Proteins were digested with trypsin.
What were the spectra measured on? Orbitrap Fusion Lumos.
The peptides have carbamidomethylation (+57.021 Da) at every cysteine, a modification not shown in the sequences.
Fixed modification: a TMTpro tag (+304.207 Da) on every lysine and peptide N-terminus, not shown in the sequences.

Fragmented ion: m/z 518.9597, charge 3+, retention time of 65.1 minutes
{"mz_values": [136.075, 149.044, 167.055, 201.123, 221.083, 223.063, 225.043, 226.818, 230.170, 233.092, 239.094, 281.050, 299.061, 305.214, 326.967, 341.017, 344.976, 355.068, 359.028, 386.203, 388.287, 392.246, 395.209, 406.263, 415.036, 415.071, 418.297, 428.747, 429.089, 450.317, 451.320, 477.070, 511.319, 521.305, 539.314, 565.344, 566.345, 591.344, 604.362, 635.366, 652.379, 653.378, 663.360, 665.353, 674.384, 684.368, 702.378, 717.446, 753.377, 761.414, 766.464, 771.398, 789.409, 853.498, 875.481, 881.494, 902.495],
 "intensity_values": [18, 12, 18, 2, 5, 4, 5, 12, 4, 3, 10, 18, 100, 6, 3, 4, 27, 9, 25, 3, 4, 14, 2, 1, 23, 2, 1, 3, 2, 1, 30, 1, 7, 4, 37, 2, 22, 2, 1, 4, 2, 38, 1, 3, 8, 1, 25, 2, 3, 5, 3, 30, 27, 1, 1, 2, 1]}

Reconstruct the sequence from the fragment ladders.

The precursor has m/z 518.9597 and charge 3+, which gives a neutral mass of 1553.857 Da.

y ladder, read from the C-terminal end, beginning with water plus a proton (19.018):
y1 451.320: +432.302 = K(+304.21)
y2 566.345: +115.025 = D
y3 653.378: +87.033 = S
y4 766.464: +113.086 = L/I
y5 853.498: +87.034 = S
The whole peptide (MH+) lies 701.37 above the last y ion, matching unidentified residues

b ladder (N-terminus first), start = proton (1.007):
b1 392.246: +391.239 = S with the terminal +304.21
b2 539.314: +147.068 = F
b3 702.378: +163.064 = Y
b4 789.409: +87.031 = S
b5 902.495: +113.086 = L/I
Last b ion to whole peptide (MH+, less water): 634.36 = unidentified residues

The matched peptide is SFYSLSDK, calculated mass 1553.859 Da. The ladders do not distinguish L from I.

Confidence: 99%
Fragment matches: 653.378 (y3); 539.314 (b2); 771.398 (b4-H2O); 451.320 (y1); 789.409 (b4); 702.378 (b3); 566.345 (y2); 136.075 (Imm-Y); 392.246 (b1); 674.384 (a3); 511.319 (a2); 305.214 (whole tag); 761.414 (a4); 635.366 (y3-H2O); 521.305 (b2-H2O); 766.464 (y4); 201.123 (int SL); 853.498 (y5); 902.495 (b5); 684.368 (b3-H2O)